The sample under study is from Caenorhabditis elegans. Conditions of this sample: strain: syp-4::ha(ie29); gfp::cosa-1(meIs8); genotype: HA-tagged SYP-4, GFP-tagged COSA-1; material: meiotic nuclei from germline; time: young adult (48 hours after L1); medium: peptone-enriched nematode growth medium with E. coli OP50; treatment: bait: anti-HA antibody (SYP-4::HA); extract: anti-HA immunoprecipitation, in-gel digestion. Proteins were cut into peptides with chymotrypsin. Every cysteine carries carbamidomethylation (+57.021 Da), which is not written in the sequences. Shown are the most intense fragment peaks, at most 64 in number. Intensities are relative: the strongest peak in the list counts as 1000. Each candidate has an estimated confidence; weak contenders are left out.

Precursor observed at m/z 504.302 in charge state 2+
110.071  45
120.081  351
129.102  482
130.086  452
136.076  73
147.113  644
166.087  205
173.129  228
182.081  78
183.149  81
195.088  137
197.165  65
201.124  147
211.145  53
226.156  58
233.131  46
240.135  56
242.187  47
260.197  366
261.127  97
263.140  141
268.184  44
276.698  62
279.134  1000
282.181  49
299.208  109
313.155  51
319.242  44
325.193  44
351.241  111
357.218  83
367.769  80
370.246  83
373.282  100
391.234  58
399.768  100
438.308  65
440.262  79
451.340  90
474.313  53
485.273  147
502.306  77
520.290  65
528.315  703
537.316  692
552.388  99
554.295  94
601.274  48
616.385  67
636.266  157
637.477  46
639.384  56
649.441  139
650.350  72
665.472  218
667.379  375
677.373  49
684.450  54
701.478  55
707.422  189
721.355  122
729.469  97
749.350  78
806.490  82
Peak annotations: y1 +Y = 182.08; y2 +P = 279.13; b5 = 616.39; b6 +L = 729.47; b2-NH3 = 211.15; b4-H2O = 451.34; b5-CH4SO = 552.39; b6-CH4SO = 665.47; a6 = 701.48; Y immonium = 136.08
Rank 1: KVKIM[Oxidation]LPY
Reliability: very high
Backbone bonds with an ion: 3 of 7
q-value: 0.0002
Protein match: Small ribosomal subunit protein uS3 (rps-3, P48152)
Position in protein: 187-194
Taxon: Caenorhabditis elegans
Peptide ends: one end was not made by the enzyme